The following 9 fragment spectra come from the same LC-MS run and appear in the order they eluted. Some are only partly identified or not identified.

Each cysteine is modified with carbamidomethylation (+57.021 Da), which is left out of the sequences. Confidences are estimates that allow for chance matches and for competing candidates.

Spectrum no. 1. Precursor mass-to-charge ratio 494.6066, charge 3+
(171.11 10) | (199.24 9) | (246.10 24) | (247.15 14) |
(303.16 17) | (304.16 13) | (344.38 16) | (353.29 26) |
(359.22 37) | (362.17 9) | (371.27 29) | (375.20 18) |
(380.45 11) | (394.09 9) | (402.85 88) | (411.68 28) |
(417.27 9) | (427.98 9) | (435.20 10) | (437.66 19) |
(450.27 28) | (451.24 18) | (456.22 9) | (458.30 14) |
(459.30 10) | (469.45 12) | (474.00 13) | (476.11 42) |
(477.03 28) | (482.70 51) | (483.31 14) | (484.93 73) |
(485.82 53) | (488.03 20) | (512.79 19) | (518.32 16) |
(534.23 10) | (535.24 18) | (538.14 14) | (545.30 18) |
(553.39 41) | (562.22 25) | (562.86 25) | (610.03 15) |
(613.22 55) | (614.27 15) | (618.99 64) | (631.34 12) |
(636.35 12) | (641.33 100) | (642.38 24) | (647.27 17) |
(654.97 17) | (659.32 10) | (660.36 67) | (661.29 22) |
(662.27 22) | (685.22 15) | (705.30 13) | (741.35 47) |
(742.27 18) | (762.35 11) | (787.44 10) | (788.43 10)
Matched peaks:
m/z 246.10: y2 +AR
m/z 359.22: y3 +L
m/z 458.30: y4 +V
m/z 545.30: y5 +S
m/z 660.36: y6 +N(deam)
m/z 380.45: y7 2+ +V
m/z 535.24: b6
m/z 636.35: b7 +T
m/z 362.17: b8 2+ +S
m/z 411.68: b9 2+ +V
m/z 469.45: b10 2+ +N(deam)
m/z 512.79: b11 2+ +S
m/z 562.22: b12 2+ +V
m/z 618.99: b13 2+ +L
m/z 402.85: b9-H2O 2+
m/z 553.39: b12-H2O 2+
m/z 661.29: y6 isotope
Likeliest peptide: HVGAAVTSVN(deam)SVLAR, probability 0.99
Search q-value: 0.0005
From protein: superoxide dismutase (MSD3, A8J3M8)
Protein positions: 73-87
Taxon: Chlamydomonas reinhardtii

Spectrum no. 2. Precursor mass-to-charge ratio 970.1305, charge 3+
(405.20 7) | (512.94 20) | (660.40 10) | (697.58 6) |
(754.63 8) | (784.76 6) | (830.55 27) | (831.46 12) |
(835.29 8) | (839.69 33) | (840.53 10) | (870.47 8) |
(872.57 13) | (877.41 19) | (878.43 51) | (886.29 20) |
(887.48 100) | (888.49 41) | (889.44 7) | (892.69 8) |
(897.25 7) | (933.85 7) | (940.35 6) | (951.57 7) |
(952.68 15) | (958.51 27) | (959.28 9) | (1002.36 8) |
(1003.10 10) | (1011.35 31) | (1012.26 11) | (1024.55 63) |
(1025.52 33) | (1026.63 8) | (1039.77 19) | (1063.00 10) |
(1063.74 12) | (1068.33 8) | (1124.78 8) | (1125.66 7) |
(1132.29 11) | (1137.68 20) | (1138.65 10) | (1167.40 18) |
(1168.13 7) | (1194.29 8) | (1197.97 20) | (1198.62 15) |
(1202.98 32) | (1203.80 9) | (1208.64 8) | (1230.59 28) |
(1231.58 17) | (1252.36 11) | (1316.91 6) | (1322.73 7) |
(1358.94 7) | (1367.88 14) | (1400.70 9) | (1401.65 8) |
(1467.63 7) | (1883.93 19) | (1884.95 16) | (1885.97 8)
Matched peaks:
m/z 660.40: y5
m/z 830.55: y7 +GL
m/z 887.48: y8 +G
m/z 1024.55: y9 +H
m/z 512.94: y9 2+
m/z 1137.68: y10 +L
m/z 1208.64: y11 +A
m/z 1322.73: y12 +N
m/z 697.58: y13 2+ +A
m/z 839.69: y16 2+ +GIN(deam)
m/z 1132.29: y21 2+
m/z 1202.98: y23 2+ +AA
m/z 405.20: b3 +CDE
m/z 1230.59: b11
m/z 1400.70: b13 +GI
m/z 886.29: b17 2+
m/z 1011.35: b19 2+ +LH
m/z 1367.88: b26 2+
m/z 870.47: y8-NH3
m/z 1194.29: y23-H2O 2+
m/z 877.41: b17-H2O 2+
m/z 933.85: b18-H2O 2+
m/z 958.51: a9
m/z 831.46: y7 isotope
m/z 888.49: y8 isotope
m/z 1025.52: y9 isotope
m/z 1138.65: y10 isotope
m/z 1231.58: b11 isotope
m/z 1401.65: b13 isotope
Likeliest peptide: CDEVAAALREDGIN(deam)ANALHGGLNQNER, probability 0.50; else CDEVAAALREDGINANALHGGLNQNER via the M+1 peak, probability 0.30; else CDEVAAALREDGINAN(deam)ALHGGLNQNER, probability 0.05
From protein: RNA helicase (CHLRE_03g158750v5, A0A2K3DW82)
Protein positions: 388-414
Taxon: Chlamydomonas reinhardtii

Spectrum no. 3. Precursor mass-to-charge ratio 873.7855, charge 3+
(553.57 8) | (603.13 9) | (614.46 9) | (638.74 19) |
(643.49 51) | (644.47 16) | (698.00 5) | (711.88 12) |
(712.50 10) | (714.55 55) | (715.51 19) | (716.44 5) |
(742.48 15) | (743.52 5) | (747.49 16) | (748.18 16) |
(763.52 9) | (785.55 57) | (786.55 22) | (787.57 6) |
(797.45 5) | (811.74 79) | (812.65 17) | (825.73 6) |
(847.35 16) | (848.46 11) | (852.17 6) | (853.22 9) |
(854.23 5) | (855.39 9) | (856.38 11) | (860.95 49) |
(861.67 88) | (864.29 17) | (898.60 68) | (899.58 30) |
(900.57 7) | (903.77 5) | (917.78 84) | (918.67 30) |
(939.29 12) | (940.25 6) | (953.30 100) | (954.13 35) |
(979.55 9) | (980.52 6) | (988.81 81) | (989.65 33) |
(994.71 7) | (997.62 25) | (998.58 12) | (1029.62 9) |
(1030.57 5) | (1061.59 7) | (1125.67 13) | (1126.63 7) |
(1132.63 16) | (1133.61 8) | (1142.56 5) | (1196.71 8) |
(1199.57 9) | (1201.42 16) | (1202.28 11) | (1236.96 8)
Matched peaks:
m/z 643.49: y6
m/z 714.55: y7 +A
m/z 785.55: y8 +A
m/z 898.60: y9 +L
m/z 997.62: y10 +V
m/z 1125.67: y11 +Q
m/z 1196.71: y12 +A
m/z 939.29: y18 2+
m/z 614.46: b5
m/z 742.48: b6 +Q
m/z 553.57: b9 2+ +PEH
m/z 603.13: b10 2+ +V
m/z 711.88: b12 2+ +AF
m/z 747.49: b13 2+ +A
m/z 811.74: b14 2+ +Q
m/z 860.95: b15 2+ +V
m/z 917.78: b16 2+ +L
m/z 953.30: b17 2+ +A
m/z 988.81: b18 2+ +A
m/z 1236.96: b23 2+
m/z 852.17: b15-H2O 2+
m/z 644.47: y6 isotope
m/z 715.51: y7 isotope
m/z 743.52: b6 isotope
m/z 786.55: y8 isotope
m/z 899.58: y9 isotope
m/z 998.58: y10 isotope
m/z 1126.63: y11 isotope
Likeliest peptide: AEYHLQPEHVAFAQVLAAPQAEAK via the M+1 peak, probability 0.99
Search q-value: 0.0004
From protein: Protein transport protein SEC23 (CHLRE_03g180850v5, A8JH39)
Protein positions: 672-695
Taxon: Chlamydomonas reinhardtii

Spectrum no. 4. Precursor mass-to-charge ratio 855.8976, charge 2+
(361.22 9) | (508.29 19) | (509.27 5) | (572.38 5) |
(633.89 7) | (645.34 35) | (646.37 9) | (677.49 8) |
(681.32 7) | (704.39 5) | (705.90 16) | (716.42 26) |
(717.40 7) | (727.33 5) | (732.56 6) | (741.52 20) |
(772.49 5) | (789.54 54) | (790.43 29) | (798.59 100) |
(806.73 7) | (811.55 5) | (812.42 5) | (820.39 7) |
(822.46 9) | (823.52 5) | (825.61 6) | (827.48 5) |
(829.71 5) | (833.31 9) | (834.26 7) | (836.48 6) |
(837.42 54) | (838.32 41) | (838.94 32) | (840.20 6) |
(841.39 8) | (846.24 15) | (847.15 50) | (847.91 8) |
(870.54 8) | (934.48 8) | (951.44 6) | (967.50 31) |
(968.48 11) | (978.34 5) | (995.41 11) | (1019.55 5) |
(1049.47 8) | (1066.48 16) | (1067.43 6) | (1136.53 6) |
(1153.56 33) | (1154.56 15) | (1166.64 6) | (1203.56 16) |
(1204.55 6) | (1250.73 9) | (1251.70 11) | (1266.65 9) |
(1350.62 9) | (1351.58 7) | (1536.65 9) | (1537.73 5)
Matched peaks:
m/z 361.22: y2 +WR
m/z 508.29: y3 +F
m/z 645.34: y4 +H
m/z 716.42: y5 +A
m/z 967.50: y7 +NH
m/z 1153.56: y8 +W
m/z 1266.65: y9 +L
m/z 633.89: y9 2+
m/z 677.49: y10 2+ +S
m/z 705.90: y11 2+ +G
m/z 741.52: y12 2+ +A
m/z 798.59: y13 2+ +N
m/z 995.41: b9
m/z 1066.48: b10 +A
m/z 1203.56: b11 +H
m/z 1350.62: b12 +F
m/z 1536.65: b13 +W
m/z 836.48: y6-NH3
m/z 1136.53: y8-NH3
m/z 789.54: y13-H2O 2+
m/z 727.33: b7-NH3
m/z 841.39: b8-NH3
m/z 978.34: b9-NH3
m/z 1049.47: b10-NH3
m/z 847.15: p-H2O 2+
m/z 509.27: y3 isotope
m/z 646.37: y4 isotope
m/z 717.40: y5 isotope
m/z 968.48: y7 isotope
m/z 1067.43: b10 isotope
m/z 1154.56: y8 isotope
m/z 1204.55: b11 isotope
m/z 1351.58: b12 isotope
m/z 1537.73: b13 isotope
Likeliest peptide: N(deam)NAGSLWNHAHFWR, probability 0.80; else NN(deam)AGSLWNHAHFWR, probability 0.20
From protein: superoxide dismutase (MSD3, A8J3M8)
Protein positions: 124-137
Taxon: Chlamydomonas reinhardtii

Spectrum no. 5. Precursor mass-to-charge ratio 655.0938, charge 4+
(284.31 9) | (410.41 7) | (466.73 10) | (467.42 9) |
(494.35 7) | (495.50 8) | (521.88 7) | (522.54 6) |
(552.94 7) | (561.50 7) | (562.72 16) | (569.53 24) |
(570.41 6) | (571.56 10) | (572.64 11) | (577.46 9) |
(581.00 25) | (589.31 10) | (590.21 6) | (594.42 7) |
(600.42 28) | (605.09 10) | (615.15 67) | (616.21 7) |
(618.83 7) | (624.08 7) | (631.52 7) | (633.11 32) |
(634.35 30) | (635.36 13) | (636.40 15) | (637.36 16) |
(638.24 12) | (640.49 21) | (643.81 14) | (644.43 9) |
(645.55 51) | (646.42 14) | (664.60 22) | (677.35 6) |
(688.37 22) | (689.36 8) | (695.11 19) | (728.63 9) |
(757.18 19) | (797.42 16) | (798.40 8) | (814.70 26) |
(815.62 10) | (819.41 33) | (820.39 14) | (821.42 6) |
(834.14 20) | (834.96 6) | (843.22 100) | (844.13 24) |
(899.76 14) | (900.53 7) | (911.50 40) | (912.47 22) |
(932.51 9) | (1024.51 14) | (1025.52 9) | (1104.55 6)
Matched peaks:
m/z 521.88: y10 2+
m/z 571.56: y11 2+ +V
m/z 615.15: y12 2+ +S
m/z 664.60: y13 2+ +V
m/z 728.63: y14 2+ +Q
m/z 757.18: y15 2+ +G
m/z 814.70: y16 2+ +D
m/z 843.22: y17 2+ +G
m/z 899.76: y18 2+ +I
m/z 643.81: y19 3+ +M
m/z 589.31: b5
m/z 688.37: b6 +V
m/z 819.41: b7 +M
m/z 932.51: b8 +I
m/z 466.73: b8 2+
m/z 495.50: b9 2+ +G
m/z 1104.55: b10 +D
m/z 552.94: b10 2+
m/z 645.55: b12 2+ +GQ
m/z 695.11: b13 2+ +V
m/z 1024.51: y10-H2O
m/z 636.40: b12-H2O 2+
m/z 689.36: b6 isotope
m/z 820.39: b7 isotope
m/z 1025.52: y10-H2O isotope
Likeliest peptide: KDDMVVMIGDGQVSVGSVSVKPNVR via the M+1 peak, probability 0.90
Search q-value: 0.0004
From protein: Uncharacterized protein (CHLRE_14g628350v5, A8IV05)
Protein positions: 62-86
Taxon: Chlamydomonas reinhardtii

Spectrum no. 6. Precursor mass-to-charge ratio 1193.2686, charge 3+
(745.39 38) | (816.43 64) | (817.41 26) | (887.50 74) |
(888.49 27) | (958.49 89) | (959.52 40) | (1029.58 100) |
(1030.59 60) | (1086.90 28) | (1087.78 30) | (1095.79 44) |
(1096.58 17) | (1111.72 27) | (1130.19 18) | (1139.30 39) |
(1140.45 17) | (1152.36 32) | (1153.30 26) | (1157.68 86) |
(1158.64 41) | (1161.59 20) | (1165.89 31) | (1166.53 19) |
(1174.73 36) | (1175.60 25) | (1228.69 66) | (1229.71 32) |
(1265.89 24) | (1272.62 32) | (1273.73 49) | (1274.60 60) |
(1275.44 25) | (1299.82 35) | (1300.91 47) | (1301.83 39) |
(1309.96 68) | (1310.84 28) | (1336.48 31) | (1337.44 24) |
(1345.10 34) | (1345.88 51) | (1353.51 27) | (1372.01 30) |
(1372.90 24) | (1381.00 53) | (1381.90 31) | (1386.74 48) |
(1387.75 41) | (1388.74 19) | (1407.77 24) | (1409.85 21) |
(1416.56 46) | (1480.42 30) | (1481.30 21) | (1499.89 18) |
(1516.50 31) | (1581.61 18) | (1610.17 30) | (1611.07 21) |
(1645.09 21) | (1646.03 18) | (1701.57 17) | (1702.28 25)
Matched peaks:
m/z 745.39: y6
m/z 816.43: y7 +A
m/z 887.50: y8 +A
m/z 958.49: y9 +A
m/z 1029.58: y10 +A
m/z 1157.68: y11 +Q
m/z 1228.69: y12 +A
m/z 1299.82: y13 +A
m/z 1386.74: y14 +S
m/z 1499.89: y15 +L
m/z 1111.72: y21 2+
m/z 1161.59: y22 2+ +V
m/z 1353.51: y25 2+ +QQQ
m/z 1409.85: y26 2+ +L
m/z 1581.61: y29 2+ +SQQ
m/z 1610.17: y30 2+ +G
m/z 1095.79: b21 2+
m/z 1139.30: b22 2+ +S
m/z 1174.73: b23 2+ +A
m/z 1274.60: b25 2+ +AQ
m/z 1309.96: b26 2+ +A
m/z 1345.10: b27 2+ +A
m/z 1381.00: b28 2+ +A
m/z 1416.56: b29 2+ +A
m/z 1480.42: b30 2+ +Q
m/z 1645.09: b33 2+ +AEE
m/z 1701.57: b34 2+ +L
m/z 1130.19: b22-H2O 2+
m/z 817.41: y7 isotope
m/z 888.49: y8 isotope
m/z 959.52: y9 isotope
m/z 1030.59: y10 isotope
m/z 1158.64: y11 isotope
m/z 1229.71: y12 isotope
m/z 1387.75: y14 isotope
Likeliest peptide: AASGAGSQQLQQQVTHLQNELSAAQAAAAQAEELR via the M+2 peak, probability 0.70; else AASGAGSQQLQQQVTHLQN(deam)ELSAAQAAAAQAEELR via the M+1 peak, probability 0.15
From protein: Uncharacterized protein (CHLRE_06g255100v5, A0A2K3DMB8)
Protein positions: 705-739
Taxon: Chlamydomonas reinhardtii

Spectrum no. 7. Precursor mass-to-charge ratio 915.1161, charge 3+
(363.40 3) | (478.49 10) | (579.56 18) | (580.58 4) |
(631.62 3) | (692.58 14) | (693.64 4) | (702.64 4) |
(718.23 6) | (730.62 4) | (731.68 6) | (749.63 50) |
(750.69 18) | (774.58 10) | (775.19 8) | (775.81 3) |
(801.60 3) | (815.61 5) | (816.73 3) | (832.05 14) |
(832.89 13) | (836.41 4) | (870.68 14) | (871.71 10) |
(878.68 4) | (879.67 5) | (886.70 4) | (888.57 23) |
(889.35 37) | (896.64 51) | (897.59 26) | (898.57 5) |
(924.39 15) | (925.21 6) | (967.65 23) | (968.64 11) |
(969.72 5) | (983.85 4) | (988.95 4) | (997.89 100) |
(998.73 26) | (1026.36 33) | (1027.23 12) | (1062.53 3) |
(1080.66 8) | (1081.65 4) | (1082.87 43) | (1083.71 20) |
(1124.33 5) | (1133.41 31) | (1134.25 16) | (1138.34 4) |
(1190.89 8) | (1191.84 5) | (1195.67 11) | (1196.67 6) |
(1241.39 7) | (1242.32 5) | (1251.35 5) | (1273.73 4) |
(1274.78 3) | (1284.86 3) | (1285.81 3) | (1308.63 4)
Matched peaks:
m/z 363.40: y3 +TSR
m/z 478.49: y4 +D
m/z 579.56: y5 +T
m/z 692.58: y6 +L
m/z 749.63: y7 +G
m/z 896.64: y8 +F
m/z 967.65: y9 +A
m/z 1195.67: y11 +DL
m/z 1138.34: y20 2+
m/z 1251.35: y22 2+ +PE
m/z 702.64: b6
m/z 718.23: b12 2+
m/z 774.58: b13 2+ +L
m/z 832.05: b14 2+ +D
m/z 888.57: b15 2+ +L
m/z 924.39: b16 2+ +A
m/z 997.89: b17 2+ +F
m/z 1026.36: b18 2+ +G
m/z 1082.87: b19 2+ +L
m/z 1133.41: b20 2+ +T
m/z 1190.89: b21 2+ +D
m/z 1241.39: b22 2+ +T
m/z 1284.86: b23 2+ +S
m/z 878.68: y8-H2O
m/z 580.58: y5 isotope
m/z 693.64: y6 isotope
m/z 750.69: y7 isotope
m/z 897.59: y8 isotope
m/z 968.64: y9 isotope
m/z 1196.67: y11 isotope
Likeliest peptide: KLPEPHEDELDMLDLAFGLTDTSR via the M+1 peak, probability 0.99
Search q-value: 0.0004
From protein: 2Fe-2S ferredoxin (CHLRE_12g559950v5, A8JHR1)
Protein positions: 113-136
Taxon: Chlamydomonas reinhardtii

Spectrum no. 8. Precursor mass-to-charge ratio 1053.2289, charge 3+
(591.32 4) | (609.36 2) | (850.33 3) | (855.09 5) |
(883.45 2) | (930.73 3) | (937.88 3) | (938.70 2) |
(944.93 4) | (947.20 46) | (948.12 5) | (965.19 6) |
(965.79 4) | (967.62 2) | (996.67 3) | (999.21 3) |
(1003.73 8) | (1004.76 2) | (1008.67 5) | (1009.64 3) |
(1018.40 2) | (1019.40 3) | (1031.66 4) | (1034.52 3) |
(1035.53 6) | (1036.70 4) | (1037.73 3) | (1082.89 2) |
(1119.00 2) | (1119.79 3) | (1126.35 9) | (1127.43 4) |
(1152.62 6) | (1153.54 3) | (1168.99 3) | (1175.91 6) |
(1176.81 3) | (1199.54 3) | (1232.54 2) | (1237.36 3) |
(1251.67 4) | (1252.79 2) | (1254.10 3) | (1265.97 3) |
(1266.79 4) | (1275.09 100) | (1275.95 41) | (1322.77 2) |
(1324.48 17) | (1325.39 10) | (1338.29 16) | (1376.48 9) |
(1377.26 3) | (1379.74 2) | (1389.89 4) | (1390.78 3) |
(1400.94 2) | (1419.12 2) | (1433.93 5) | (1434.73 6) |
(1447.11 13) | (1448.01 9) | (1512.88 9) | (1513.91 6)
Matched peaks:
m/z 1251.67: y12
m/z 1379.74: y13 +K
m/z 1275.09: y23 2+
m/z 1324.48: y24 2+ +V
m/z 1389.89: y25 2+ +M
m/z 1447.11: y27 2+ +GG
m/z 609.36: b6
m/z 1031.66: b19 2+
m/z 591.32: b6-H2O
m/z 1252.79: y12 isotope
Likeliest peptide: YTGGMVPDVFQIIVKEKGVFTNVTSPTTK via the M+1 peak, probability 0.90
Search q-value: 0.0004

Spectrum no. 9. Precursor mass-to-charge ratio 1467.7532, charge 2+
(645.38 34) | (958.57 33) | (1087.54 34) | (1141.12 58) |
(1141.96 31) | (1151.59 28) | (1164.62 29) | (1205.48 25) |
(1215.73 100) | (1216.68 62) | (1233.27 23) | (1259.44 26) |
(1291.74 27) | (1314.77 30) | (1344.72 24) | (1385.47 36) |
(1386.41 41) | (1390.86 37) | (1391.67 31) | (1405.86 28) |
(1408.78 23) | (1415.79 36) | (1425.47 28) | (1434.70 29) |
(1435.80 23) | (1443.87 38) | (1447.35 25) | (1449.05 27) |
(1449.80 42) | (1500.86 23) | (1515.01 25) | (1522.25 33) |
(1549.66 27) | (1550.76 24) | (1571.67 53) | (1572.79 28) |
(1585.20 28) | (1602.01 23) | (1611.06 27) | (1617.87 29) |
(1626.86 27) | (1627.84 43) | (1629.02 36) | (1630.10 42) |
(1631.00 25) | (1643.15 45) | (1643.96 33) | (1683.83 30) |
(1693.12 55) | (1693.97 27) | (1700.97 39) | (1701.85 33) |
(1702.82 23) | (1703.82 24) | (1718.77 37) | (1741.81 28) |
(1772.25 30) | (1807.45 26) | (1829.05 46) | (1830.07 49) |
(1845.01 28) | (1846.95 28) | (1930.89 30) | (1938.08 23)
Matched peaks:
m/z 645.38: y5
m/z 958.57: y8 +AEL
m/z 1087.54: y9 +E
m/z 1215.73: y11 +GA
m/z 1314.77: y12 +V
m/z 1415.79: y13 +T
m/z 1571.67: y15 +VG
m/z 1643.15: y16 +A
m/z 1829.05: y18 +GE
m/z 1291.74: b12
m/z 1718.77: b17
m/z 1846.95: b19 +GA
m/z 1344.72: b13-H2O
m/z 1500.86: b15-H2O
m/z 1700.97: b17-H2O
m/z 1216.68: y11 isotope
m/z 1572.79: y15 isotope
m/z 1643.96: y16 isotope
m/z 1701.85: b17-H2O isotope
m/z 1830.07: y18 isotope
Likeliest peptide: SLVAEMM(ox)ILTGEAVGTVGAEAELPLPYR via the M+1 peak, probability 0.45; else SLVAEM(ox)MILTGEAVGTVGAEAELPLPYR via the M+1 peak, probability 0.40

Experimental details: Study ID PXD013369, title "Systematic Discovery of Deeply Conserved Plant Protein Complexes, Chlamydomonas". Biological source: Chlamydomonas reinhardtii. Experimental condition: run type: fraction series; material: whole cells; fraction: 50. The digest was prepared with trypsin. These are CID spectra. Low-resolution MS/MS; allow 0.5 m/z on fragment masses.